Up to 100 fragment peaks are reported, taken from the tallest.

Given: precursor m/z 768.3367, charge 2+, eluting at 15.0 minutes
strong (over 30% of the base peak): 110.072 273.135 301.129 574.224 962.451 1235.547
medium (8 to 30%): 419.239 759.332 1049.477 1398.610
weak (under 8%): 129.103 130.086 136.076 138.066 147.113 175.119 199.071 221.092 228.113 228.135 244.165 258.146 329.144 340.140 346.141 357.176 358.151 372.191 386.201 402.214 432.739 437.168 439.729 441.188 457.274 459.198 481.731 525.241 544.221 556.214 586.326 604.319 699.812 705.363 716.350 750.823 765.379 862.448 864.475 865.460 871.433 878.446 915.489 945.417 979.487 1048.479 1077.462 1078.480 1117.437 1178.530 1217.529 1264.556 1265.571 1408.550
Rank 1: HYGTDPC(+57.02)TGQPFR - 99%
PTMs: carbamidomethylation on C7 | Elemental formula: C66H94N20O21S | Calculated mass: 1534.6623 Da | Precursor error: -2.3 ppm | Share of listed intensity explained: 81% | Source protein: FAD synthase (FLAD1, Q8NFF5) | Protein positions: 230-242 | Protein's organism: Homo sapiens | Precursor neutral mass: 1534.659 Da | Order not fixed by the main ion series: P6-C7, G9-Q10, P11-F12
Peak annotations: 962.451 (y8), 110.072 (H immonium), 301.129 (b2), 1235.547 (y11), 273.135 (a2), 574.224 (b5), 1398.610 (y12), 759.332 (precursor-H2O++), 419.239 (y3), 340.140 (b3-H2O), 175.119 (y1), 1178.530 (y10), 136.076 (Y immonium), 481.731 (y8++), 556.214 (b5-H2O), 604.319 (y5), 437.168 (int YGTD), 402.214 (y3-NH3), 1117.437 (b10), 1217.529 (y11-H2O), 358.151 (b3), 945.417 (y8-NH3), 699.812 (y12++), 221.092 (int YG), 705.363 (y6), 441.188 (b4-H2O), 544.221 (int PC(+57.02)TGQ), 459.198 (b4)

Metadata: The sample comes from Homo sapiens. Sample details: run type: fraction series; strain: Hep3B; material: cells; health: hepatocellular carcinoma; method: Q Exactive, data-dependent LC-MS/MS; fraction: fraction 23. Peptide fragmentation: HCD.